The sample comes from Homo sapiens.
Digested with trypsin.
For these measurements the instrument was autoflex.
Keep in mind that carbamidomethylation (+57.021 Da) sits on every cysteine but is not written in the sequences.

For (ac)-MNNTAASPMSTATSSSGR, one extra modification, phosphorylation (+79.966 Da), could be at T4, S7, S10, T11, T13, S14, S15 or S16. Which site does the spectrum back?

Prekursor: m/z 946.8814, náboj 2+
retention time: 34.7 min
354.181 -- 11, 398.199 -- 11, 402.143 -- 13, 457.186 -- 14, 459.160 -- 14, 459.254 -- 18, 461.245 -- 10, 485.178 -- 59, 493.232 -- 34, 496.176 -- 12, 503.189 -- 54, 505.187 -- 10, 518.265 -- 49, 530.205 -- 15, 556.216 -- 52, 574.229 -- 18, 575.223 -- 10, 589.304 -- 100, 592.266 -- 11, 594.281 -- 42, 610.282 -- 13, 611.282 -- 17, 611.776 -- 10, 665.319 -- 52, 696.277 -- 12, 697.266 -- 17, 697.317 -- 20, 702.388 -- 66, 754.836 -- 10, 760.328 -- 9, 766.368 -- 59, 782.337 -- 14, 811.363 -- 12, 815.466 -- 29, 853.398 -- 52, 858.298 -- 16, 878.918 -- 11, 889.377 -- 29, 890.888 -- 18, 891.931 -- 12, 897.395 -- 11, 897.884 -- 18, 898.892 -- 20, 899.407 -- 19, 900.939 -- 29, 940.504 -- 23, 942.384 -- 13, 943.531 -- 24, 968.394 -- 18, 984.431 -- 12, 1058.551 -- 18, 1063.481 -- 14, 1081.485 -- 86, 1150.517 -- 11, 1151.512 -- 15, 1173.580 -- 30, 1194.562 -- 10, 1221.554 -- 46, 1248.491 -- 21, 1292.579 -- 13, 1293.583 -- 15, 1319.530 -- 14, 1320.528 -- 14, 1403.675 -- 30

The site is S7: (ac)-MNNTAAS(ph)PMSTATSSSGR. S7, not T4, is consistent with b(4) at 503.189, b(5) at 574.229 and y(12) at 1248.491. y(9) at 853.398, y(10) at 984.431 and y(11) at 1081.485 will fit S7 but will not fit S10. Ion(s) y(8) at 766.368, y(9) at 853.398 and y(11) at 1081.485: match for S7, no match for T11.

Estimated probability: 99%
Marked peaks: y(5) 493.232, y(6) 594.281, y(7) 665.319, y(8) 766.368, y(9) 853.398, y(10) 984.431, y(11) 1081.485, y(12) 1248.491, y(13) 1319.530, b(3) 402.143, b(4) 503.189, b(5) 574.229, y(11)-18 1063.481, y(12)-98 1150.517, y(13)-98 1221.554, y(13)-98^2 611.282, y(14)-98 1292.579, y(15)-98^2 697.317, y(17)-98^2 811.363, b(4)-18 485.178, b(5)-18 556.216, b(9)-98 942.384, precursor-98^2 897.884, y(12)-98+i 1151.512, y(14)-98+i 1293.583, y(13)+i 1320.528